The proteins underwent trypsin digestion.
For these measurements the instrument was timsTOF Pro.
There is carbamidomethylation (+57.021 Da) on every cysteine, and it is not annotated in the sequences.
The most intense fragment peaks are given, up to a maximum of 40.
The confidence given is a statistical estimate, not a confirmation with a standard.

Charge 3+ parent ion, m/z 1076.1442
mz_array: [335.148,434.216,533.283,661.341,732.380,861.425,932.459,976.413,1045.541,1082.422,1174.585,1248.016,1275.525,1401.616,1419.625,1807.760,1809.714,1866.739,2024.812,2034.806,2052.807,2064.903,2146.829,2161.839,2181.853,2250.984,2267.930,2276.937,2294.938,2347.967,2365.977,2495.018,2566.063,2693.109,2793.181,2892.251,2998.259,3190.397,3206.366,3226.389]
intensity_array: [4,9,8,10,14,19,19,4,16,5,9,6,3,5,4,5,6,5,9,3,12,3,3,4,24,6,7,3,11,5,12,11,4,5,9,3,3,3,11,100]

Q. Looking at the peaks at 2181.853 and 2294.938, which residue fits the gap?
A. The gap comes to 113.085. The residue that fits is leucine or isoleucine (L/I), residue mass 113.084.

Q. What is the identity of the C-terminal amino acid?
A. The residue is arginine (R).

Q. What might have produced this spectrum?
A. VEFYHDGQWGTVCDDGWELAEAQVVCR (secure)

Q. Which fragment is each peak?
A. y2 (335.148) | y3 (434.216) | y4 (533.283) | y5 (661.341) | y6 (732.380) | y7 (861.425) | y8 (932.459) | b8 (976.413) | y9 (1045.541) | b18-H2O 2+ (1082.422) | y10 (1174.585) | b21 2+ (1248.016) | b12-H2O (1401.616) | b12 (1419.625) | y15 (1807.760) | b15 (1809.714) | b16 (1866.739) | a17 (2024.812) | b17-H2O (2034.806) | b17 (2052.807) | y18 (2064.903) | b18 (2181.853) | y19 (2250.984) | b19-H2O (2276.937) | b19 (2294.938) | b20-H2O (2347.967) | b20 (2365.977) | b21 (2495.018) | b22 (2566.063) | b24 (2793.181) | b25 (2892.251) | y25 (2998.259) | prec (3226.389)

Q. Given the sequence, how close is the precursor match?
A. Using the theoretical m/z of 1076.1380, one obtains an error of +5.8 ppm.

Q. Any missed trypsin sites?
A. Missed cleavages: none.

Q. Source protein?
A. SRCR domain-containing protein (A0A8C1S671, Cyprinus carpio), residues 45 to 71 (shared; other genes: 1).

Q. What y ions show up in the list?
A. y2, y3, y4, y5, y6, y7, y8, y9, y10, y15, y18, y19 and y25.